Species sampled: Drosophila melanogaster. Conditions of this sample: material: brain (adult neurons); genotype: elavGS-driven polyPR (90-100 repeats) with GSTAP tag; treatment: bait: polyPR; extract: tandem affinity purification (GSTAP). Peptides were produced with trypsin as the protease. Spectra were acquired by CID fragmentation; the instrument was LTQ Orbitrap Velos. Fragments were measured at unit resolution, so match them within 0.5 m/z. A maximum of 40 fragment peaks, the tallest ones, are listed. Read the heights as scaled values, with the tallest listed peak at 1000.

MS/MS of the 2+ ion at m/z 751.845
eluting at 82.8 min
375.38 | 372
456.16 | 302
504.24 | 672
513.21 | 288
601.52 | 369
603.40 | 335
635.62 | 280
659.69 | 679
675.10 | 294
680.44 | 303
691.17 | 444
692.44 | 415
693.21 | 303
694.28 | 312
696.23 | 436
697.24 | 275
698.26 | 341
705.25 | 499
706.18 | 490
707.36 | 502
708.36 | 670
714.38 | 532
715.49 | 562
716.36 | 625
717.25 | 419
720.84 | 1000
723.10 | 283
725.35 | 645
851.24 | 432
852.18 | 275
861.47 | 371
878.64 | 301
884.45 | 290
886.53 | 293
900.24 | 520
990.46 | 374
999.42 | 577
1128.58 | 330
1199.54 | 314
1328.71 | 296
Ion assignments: 375.38 -> y3, 504.24 -> y4, 603.40 -> y5, 861.47 -> y7, 990.46 -> y8, 513.21 -> b4, 999.42 -> b8, 1128.58 -> b9, 1199.54 -> b10, 1328.71 -> b11
Best match: (fo)-IEELEEEVEAER
How sure: 85%
Modifications: formylation on the N-terminus | Matched intensity: 23% | Backbone bonds with an ion: 7 of 11 | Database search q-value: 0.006 | Neutral mass: 1501.675 Da